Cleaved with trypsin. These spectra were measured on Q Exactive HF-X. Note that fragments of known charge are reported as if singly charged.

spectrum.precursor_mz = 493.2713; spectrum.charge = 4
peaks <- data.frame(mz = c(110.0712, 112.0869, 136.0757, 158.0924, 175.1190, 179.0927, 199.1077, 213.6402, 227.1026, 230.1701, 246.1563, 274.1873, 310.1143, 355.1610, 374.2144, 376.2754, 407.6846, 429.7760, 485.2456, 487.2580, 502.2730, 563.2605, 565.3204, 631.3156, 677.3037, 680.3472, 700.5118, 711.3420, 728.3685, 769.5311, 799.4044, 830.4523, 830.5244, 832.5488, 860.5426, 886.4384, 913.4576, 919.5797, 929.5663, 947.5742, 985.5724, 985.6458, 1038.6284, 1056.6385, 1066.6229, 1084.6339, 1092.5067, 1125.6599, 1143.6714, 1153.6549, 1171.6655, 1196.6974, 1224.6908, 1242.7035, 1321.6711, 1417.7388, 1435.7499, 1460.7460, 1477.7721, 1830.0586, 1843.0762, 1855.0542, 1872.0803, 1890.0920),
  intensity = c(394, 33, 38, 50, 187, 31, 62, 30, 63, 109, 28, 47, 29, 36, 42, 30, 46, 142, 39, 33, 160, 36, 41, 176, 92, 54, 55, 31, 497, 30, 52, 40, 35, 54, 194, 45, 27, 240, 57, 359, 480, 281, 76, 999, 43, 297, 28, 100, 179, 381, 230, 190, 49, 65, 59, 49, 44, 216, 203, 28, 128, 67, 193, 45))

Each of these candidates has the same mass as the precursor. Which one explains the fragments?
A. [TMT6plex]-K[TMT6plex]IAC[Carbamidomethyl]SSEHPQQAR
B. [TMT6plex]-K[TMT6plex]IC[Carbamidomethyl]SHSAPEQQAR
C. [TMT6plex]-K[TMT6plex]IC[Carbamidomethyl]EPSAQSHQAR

B.

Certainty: near certain, 99%
Marked peaks: 175.1190 y1 +R | 246.1563 y2 +A | 374.2144 y3 +Q | 502.2730 y4 +Q | 631.3156 y5 +E | 728.3685 y6 +P | 799.4044 y7 +A | 886.4384 y8 +S | 700.5118 b2 +[TMT6plex]-K[TMT6plex]I | 860.5426 b3 +C[Carbamidomethyl] | 947.5742 b4 +S | 1084.6339 b5 +H | 1171.6655 b6 +S | 1242.7035 b7 +A | 158.0924 y1-NH3 | 485.2456 y4-NH3 | 711.3420 y6-NH3 | 929.5663 b4-H2O | 1066.6229 b5-H2O | 1153.6549 b6-H2O | 1224.6908 b7-H2O | 832.5488 a3 | 919.5797 a4 | 1056.6385 a5 | 1143.6714 a6 | 199.1077 internal-PE-CO | 227.1026 internal-PE | 355.1610 internal-PEQ | 110.0712 imm. H | 112.0869 imm. R-NH3 | 230.1701 tag ion